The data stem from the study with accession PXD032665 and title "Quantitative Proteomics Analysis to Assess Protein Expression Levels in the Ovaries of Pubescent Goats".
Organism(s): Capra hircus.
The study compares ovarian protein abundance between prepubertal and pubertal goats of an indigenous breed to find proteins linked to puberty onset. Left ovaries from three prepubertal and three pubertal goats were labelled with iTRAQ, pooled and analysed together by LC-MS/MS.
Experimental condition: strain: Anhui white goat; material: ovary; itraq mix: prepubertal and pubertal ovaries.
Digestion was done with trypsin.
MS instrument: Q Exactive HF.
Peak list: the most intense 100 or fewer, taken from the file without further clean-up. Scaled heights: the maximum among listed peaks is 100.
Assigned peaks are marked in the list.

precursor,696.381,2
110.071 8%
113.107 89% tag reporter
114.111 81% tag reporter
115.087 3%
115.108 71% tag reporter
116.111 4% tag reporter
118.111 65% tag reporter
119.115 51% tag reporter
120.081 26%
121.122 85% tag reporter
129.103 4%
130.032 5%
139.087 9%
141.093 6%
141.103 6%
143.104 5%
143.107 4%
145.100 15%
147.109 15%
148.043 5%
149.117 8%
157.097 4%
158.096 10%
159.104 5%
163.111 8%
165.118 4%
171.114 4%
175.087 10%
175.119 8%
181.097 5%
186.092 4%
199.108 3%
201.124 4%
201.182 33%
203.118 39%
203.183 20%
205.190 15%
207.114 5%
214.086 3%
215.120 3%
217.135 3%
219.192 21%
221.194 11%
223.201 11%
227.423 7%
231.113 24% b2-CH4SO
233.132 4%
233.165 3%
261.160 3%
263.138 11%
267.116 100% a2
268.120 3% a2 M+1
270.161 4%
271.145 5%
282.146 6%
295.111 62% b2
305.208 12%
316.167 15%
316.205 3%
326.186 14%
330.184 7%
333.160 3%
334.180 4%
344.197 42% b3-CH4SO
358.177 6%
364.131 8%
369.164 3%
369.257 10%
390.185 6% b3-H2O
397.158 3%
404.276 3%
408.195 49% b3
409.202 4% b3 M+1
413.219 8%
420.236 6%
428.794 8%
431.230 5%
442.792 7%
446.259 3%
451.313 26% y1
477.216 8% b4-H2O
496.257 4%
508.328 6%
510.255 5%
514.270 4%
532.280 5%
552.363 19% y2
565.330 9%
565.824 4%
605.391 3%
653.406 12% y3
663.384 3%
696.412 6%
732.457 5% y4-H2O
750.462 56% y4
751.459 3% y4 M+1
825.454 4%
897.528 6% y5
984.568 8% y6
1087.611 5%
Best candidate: M[Oxidation]FLSFPTTK[iTRAQ8plex]
Reliability: confident, 99%
Molecular formula: C58[13C]7H102N13[15N]O17S
Intensity explained: 60%
Cleavages seen: 7 of 8
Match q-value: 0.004
Neutral mass: 1390.747 Da